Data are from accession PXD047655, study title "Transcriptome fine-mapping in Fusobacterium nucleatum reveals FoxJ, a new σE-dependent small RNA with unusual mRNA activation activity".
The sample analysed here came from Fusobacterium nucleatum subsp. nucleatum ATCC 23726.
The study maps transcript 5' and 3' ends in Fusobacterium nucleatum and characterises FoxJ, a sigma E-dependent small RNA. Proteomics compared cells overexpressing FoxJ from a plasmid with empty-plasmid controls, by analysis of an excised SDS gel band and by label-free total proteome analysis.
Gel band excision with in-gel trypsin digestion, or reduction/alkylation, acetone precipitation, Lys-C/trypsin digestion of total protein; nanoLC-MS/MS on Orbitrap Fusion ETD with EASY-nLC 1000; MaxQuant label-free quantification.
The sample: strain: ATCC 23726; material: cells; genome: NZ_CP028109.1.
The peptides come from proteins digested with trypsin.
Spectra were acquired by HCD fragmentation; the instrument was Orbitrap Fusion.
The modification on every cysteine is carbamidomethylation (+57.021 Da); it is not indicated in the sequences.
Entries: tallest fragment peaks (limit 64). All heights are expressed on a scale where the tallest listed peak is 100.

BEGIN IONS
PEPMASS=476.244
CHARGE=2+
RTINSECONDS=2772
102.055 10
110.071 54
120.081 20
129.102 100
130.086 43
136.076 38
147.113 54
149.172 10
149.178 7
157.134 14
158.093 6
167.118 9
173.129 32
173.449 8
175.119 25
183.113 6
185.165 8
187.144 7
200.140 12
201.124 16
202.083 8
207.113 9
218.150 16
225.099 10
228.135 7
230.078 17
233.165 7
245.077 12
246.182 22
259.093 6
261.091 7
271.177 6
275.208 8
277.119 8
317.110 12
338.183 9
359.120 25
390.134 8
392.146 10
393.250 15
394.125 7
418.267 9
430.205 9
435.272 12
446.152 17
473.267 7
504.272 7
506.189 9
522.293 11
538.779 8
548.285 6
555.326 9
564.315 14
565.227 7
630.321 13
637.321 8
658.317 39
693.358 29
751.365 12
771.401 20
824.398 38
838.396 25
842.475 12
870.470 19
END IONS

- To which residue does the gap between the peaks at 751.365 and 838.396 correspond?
  Gap: 87.031 | Match: serine (S) | Residue mass: 87.032

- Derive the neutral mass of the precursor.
  The value is 950.473 Da, the product of (m/z − 1.00728) and 2.

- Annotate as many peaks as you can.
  {"y1 +K": 147.11, "y2 +V": 246.18, "y3 +F": 393.25, "y4 +E": 522.29, "y5 +D": 637.32, "y6 +N": 751.37, "y7 +S": 838.40, "b2 +LS": 201.12, "y1-H2O": 129.10, "y1-NH3": 130.09, "b2-H2O": 183.11, "a2": 173.13, "internal SND": 317.11, "internal NDE": 359.12, "internal DEF": 392.15, "internal SNDE": 446.15, "internal NDEF": 506.19, "immonium E": 102.06, "immonium F": 120.08}

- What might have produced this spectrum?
    LSNDEFVK [99%]
Probable co-eluting peptide: SGERVEIVHSLAK (3+, m/z 475.60): y2 218.15, y4 418.27, b4 430.21, y5 555.33, b6 658.32, b7 771.40, b8 870.47